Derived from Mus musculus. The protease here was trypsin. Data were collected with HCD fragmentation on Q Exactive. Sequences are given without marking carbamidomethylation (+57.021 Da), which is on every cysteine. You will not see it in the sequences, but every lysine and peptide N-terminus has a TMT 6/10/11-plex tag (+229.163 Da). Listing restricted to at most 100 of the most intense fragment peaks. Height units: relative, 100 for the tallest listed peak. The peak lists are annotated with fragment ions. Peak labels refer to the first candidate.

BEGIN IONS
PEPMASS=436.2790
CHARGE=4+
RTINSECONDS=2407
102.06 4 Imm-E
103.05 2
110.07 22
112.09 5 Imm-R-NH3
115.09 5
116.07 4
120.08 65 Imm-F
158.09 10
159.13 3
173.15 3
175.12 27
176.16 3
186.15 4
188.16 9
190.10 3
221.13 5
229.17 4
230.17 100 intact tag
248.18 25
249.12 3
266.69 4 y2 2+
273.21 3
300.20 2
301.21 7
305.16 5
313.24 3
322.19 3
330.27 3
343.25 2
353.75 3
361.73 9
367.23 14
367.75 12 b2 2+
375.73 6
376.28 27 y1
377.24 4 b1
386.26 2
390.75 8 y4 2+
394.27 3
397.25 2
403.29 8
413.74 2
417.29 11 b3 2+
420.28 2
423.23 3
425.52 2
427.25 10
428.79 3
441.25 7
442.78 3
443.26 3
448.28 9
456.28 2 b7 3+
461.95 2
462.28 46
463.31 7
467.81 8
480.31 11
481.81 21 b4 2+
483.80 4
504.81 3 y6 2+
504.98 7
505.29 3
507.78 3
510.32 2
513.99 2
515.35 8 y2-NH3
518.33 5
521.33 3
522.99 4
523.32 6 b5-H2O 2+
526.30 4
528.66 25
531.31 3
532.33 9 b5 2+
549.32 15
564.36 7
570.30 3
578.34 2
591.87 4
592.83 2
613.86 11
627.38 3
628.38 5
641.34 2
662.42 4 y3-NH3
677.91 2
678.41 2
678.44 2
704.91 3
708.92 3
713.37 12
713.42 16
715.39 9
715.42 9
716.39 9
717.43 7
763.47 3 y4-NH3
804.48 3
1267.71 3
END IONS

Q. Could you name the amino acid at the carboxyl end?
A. Lysine, i.e. K.

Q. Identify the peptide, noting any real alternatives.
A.
#1 FKVETFRK - very strong, 99%

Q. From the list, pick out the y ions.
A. y1, y2, y4 and y6.